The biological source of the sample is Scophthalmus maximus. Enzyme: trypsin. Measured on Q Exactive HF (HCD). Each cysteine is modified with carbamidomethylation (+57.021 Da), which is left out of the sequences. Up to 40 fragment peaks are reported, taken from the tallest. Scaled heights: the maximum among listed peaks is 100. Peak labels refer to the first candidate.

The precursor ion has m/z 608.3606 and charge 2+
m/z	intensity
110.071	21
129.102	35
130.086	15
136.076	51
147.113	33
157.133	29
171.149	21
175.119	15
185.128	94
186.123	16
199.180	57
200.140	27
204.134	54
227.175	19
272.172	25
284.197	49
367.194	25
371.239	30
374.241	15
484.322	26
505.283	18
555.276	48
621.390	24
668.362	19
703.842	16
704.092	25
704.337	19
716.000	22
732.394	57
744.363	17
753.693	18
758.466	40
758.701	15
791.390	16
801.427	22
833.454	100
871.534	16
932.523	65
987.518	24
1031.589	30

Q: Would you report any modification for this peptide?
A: The answer is no.

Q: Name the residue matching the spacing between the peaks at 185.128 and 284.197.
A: Gap: 99.069 | Match: valine (V) | Residue mass: 99.068

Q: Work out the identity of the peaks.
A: y1 +K 147.113 | y2 +G 204.134 | y4 +GI 374.241 | y5 +M 505.283 | y9 833.454 | y10 +V 932.523 | y11 +V 1031.589 | b2 +IA 185.128 | b3 +V 284.197 | y1-H2O 129.102 | y1-NH3 130.086 | y2-H2O 186.123 | a2 157.133

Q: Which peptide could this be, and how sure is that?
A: IAVVTGAVMGIGK, 99%

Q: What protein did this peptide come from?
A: 15-hydroxyprostaglandin dehydrogenase [NAD(+)] (zgc:56585, A0A2U9B7U9), residues 7 to 19.

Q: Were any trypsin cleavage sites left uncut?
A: Zero.